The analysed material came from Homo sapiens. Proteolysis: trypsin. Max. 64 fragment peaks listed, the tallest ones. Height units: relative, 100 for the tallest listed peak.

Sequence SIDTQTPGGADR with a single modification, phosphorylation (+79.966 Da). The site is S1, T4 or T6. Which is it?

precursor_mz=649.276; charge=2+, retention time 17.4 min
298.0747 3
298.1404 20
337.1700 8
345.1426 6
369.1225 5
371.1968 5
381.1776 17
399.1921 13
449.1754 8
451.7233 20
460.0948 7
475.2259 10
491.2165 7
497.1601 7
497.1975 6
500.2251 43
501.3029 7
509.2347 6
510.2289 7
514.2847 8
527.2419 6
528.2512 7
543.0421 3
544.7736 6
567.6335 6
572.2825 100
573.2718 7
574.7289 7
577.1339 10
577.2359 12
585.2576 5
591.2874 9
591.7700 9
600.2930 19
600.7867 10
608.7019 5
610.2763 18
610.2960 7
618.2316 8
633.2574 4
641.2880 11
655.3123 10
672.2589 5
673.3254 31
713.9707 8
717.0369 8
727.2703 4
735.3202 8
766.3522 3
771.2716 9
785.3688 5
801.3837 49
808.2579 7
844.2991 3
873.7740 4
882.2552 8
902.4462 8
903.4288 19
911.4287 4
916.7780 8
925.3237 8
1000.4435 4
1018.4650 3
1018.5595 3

Compatible with y9^2 at 451.7233, y10^2 at 509.2347 and y9 at 902.4462: S1. Not compatible: T4. y9^2 at 451.7233, y7 at 673.3254 and y8 at 801.3837 can be explained by S1 but not by T6. The modification is placed on S1, which gives S[Phospho]IDTQTPGGADR.

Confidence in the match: almost certain
Annotation: b3-H3PO4 298.14, y7^2 337.17, int DTQ 345.14, b4-H3PO4 399.19, y9^2 451.72, y5 475.23, b4 497.16, y10-H2O^2 500.23, y10^2 509.23, b5-H3PO4 527.24, y6 572.28, parent-H3PO4^2 600.29, y7-H2O 655.31, y7 673.33, y8 801.38, y9 902.45, y10-NH3 1000.44